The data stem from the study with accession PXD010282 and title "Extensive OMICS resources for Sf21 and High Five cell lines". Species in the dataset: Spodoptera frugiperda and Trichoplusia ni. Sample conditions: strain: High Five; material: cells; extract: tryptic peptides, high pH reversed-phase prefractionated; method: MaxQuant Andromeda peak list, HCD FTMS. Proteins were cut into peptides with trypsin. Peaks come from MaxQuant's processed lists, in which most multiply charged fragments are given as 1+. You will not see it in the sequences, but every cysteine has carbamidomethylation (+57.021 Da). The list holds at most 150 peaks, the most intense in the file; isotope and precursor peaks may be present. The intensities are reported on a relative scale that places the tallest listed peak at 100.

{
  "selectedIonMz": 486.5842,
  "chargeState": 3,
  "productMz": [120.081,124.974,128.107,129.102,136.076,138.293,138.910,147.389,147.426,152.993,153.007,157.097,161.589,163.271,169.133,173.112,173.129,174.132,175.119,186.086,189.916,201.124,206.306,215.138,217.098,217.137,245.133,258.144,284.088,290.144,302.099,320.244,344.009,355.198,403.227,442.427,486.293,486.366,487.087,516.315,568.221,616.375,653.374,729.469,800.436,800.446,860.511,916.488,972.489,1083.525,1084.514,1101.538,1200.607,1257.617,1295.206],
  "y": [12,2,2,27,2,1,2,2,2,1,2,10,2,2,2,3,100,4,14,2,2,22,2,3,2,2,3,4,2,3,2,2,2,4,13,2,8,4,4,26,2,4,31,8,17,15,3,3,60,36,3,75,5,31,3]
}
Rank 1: SLGVEGDFHILDR
Confidence: 99%
Modified residues: none
Formula: C64H100N18O21
Monoisotopic mass: 1456.7310 Da
Bonds covered: 10 of 12
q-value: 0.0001
Peaks accounted for: 120.08 (F immonium) | 129.10 (internal GV-CO) | 157.10 (internal GV) | 173.13 (a2) | 174.13 (a2 isotope) | 175.12 (y1) | 201.12 (b2) | 258.14 (b3) | 284.09 (internal EGD-H2O) | 290.14 (y2) | 302.10 (internal EGD) | 403.23 (y3) | 516.32 (y4) | 653.37 (y5) | 800.45 (y6) | 972.49 (y8) | 1083.53 (y9-H2O) | 1084.51 (y9-NH3) | 1101.54 (y9) | 1200.61 (y10) | 1257.62 (y11)